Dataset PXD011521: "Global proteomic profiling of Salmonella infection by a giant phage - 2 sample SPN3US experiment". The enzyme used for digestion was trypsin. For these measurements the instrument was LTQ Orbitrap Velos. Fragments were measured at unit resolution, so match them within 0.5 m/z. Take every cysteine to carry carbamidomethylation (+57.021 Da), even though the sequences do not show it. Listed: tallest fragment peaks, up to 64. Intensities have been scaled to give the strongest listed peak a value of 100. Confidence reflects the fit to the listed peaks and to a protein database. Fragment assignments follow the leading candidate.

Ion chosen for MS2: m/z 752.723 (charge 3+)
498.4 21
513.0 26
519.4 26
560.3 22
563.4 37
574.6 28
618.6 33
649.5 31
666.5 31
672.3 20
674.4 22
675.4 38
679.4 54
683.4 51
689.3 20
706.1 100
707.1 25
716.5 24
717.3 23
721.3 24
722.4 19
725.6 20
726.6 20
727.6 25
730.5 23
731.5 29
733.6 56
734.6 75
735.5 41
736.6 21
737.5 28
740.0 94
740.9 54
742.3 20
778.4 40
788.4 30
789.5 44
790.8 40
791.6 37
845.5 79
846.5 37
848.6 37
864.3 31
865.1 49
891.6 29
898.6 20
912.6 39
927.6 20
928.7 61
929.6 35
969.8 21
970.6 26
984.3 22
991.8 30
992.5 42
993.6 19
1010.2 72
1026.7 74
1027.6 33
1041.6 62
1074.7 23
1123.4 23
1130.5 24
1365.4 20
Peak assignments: 560.3 -> y6+, 675.4 -> y7+ +D, 788.4 -> y8+ +L, 845.5 -> y9+ +G, 1130.5 -> y12+ +GDI, 984.3 -> y21++, 513.0 -> b10++, 563.4 -> b11++ +T, 649.5 -> b13++ +GD, 706.1 -> b14++ +I, 734.6 -> b15++ +G, 790.8 -> b16++ +L, 848.6 -> b17++ +D, 912.6 -> b19++ +GA, 969.8 -> b20++ +D, 1026.7 -> b21++ +I, 898.6 -> y19-H2O++, 725.6 -> b15-H2O++, 846.5 -> y9+ 13C
Matches: {"MRPGDILGALTGDIGLDGADIGK selected as M+1": "90%"}
PTMs: none; Elemental formula: C96H163N27O33S; Theoretical neutral mass: 2254.1627 Da; Cleavages seen: 11 of 22; Neutral mass: 2255.147 Da (M+1 peak)